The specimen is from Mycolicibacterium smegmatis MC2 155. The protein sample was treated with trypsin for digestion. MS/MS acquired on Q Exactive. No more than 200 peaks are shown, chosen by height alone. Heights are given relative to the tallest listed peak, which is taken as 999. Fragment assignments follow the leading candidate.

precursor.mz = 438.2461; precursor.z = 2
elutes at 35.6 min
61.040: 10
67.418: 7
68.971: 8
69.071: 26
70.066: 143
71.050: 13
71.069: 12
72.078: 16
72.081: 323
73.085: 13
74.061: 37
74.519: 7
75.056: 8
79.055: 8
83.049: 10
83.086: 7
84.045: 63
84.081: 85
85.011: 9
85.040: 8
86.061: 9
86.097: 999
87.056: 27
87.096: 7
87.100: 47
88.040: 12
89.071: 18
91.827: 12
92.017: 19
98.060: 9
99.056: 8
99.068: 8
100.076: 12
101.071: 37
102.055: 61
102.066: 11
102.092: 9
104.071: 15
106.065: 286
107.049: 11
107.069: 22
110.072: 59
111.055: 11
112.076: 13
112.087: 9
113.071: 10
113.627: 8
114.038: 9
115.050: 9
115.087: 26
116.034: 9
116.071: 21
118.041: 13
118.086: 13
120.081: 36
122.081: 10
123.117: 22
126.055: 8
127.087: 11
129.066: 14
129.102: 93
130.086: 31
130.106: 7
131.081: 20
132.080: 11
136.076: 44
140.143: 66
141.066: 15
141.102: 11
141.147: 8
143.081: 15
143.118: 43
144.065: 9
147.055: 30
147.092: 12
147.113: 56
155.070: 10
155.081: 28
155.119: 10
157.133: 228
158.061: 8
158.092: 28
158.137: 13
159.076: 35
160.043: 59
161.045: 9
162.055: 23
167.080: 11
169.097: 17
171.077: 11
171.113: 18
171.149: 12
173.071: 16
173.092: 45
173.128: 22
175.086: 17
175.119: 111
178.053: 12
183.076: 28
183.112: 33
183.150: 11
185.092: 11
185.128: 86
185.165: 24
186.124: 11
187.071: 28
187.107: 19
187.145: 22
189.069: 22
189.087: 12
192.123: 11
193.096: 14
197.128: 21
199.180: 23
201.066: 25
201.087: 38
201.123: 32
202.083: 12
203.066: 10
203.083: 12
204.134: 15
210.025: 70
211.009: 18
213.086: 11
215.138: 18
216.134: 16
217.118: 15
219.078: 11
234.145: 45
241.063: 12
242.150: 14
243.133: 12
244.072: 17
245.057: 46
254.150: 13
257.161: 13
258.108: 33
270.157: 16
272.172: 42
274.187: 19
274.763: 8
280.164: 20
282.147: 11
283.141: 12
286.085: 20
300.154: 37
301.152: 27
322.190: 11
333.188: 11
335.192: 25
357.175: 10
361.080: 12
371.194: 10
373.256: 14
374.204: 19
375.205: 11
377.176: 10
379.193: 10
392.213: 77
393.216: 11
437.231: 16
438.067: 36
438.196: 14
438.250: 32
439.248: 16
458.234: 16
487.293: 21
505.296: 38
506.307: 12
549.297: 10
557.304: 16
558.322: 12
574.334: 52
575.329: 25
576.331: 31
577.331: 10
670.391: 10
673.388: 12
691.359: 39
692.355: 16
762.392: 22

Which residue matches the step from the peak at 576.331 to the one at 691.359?
They sit 115.028 apart, and that matches aspartate (D) (residue mass 115.027).

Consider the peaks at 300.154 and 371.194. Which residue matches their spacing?
It works out to 71.040, which fits alanine (A) (residue mass 71.037).

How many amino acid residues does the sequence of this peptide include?
9 amino acid residues.

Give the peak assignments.
147.113 y1 +K, 234.145 y2 +S, 335.192 y3 +T, 392.213 y4 +G, 505.296 y5 +I, 576.331 y6 +A, 691.359 y7 +D, 762.392 y8 +A, 185.128 b2 +LA, 300.154 b3 +D, 371.194 b4 +A, 129.102 y1-H2O, 130.086 y1-NH3, 216.134 y2-H2O, 217.118 y2-NH3, 374.204 y4-H2O, 487.293 y5-H2O, 558.322 y6-H2O, 282.147 b3-H2O, 157.133 a2, 242.150 internal AIG, 258.108 internal ADA, 357.175 internal DAIG, 74.061 T immonium, 84.081 K-NH3 immonium, 86.097 L/I immonium, 88.040 D immonium, 87.100 L/I immonium+i, 130.106 y1-H2O+i, 158.137 a2+i, 393.216 y4+i, 577.331 y6+i

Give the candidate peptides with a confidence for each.
LADAIGTSK
Estimated confidence: very high

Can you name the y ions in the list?
y1, y2, y3, y4, y5, y6, y7 and y8.

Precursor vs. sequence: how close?
The deviation from the calculated m/z of 438.2453 is +1.9 ppm.